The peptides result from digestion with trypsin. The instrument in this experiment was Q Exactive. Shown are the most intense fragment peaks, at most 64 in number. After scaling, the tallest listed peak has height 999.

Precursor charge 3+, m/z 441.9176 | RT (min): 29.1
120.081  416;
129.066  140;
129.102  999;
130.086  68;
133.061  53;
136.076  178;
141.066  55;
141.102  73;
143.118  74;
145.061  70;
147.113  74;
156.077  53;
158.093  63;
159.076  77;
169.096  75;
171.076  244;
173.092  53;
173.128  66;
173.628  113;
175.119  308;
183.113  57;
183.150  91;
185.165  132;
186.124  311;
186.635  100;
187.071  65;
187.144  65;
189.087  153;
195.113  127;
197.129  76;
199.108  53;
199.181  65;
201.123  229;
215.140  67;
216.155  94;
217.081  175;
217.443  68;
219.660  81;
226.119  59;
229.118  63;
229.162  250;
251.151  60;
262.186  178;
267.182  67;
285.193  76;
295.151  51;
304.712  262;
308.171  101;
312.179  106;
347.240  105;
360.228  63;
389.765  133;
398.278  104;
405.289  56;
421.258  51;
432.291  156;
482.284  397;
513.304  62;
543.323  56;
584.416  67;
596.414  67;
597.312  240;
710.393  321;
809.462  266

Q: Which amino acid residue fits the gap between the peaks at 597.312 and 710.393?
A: The residue mass of leucine or isoleucine (L/I) is 113.084, which matches the gap of 113.081.

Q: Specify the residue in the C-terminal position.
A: Arginine, written R.

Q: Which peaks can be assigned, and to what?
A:
482.284	y4
710.393	y6
175.119	y1
809.462	y7
597.312	y5
217.081	b2
189.087	a2
312.179	y2
398.278	int IGKV
308.171	int GLH
285.193	int GKV
158.093	y1-NH3
295.151	y2-NH3

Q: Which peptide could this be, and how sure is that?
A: TDIGKVLDGLHR (prob. 99%)

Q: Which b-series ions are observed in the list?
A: b2.